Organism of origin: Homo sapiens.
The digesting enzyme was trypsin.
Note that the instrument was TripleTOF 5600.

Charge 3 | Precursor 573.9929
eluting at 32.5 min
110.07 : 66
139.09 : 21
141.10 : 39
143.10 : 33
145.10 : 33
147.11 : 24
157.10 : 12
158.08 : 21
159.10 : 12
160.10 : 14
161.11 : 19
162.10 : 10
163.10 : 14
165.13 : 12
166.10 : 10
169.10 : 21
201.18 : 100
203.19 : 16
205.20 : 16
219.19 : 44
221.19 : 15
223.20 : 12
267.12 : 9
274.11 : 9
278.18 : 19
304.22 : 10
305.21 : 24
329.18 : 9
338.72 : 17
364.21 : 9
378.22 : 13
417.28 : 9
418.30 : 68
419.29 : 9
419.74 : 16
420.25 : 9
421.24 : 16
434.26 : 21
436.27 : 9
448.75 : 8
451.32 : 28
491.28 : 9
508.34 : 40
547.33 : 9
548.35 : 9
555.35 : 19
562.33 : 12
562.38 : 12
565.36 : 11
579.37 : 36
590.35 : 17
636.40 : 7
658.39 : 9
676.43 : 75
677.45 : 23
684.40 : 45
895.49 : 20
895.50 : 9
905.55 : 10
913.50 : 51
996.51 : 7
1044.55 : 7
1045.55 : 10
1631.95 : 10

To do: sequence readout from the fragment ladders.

The precursor is at m/z 573.9929, its charge is 3+, and its neutral mass is 1718.957 Da.

y ladder (C-terminus first), start = water + proton (19.018):
y1 451.32: +432.30 = K(+304.21)
y2 508.34: +57.02 = G
y3 579.37: +71.03 = A
y4 676.43: +97.06 = P
Subtracting the last y ion from MH+: 1043.53 = an unread stretch

Take a proton (1.007) as the start and read the b series from the N-terminus:
b1 418.30: +417.29 = L/I with the terminal +304.21
b2 555.35: +137.05 = H
b3 684.40: +129.05 = E
b 913.50: +229.10 = perhaps Q + T (order unknown)
b 1044.55: +131.05 = M

Putting the steps together: (itraq8)-LHE{229.10}MPAGK(itraq8). This is not a full sequence. Read L as L or I.

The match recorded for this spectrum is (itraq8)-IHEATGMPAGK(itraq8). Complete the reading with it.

ATG accounts for the 229.10 gap (calc. 229.106).
The whole peptide comes to 1718.960 Da, against 1718.957 measured.

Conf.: 99%
Peak annotations: y1 +K(itraq8) 451.32, y2 +G 508.34, y3 +A 579.37, y4 +P 676.43, y4++ 338.72, b1 +(itraq8)-I 418.30, b2 +H 555.35, b2++ 278.18, b3 +E 684.40, b4++ +A 378.22, b6 +TG 913.50, b7 +M 1044.55, b5-H2O++ 419.74, b6-H2O 895.50, immonium H 110.07, tag ion 305.21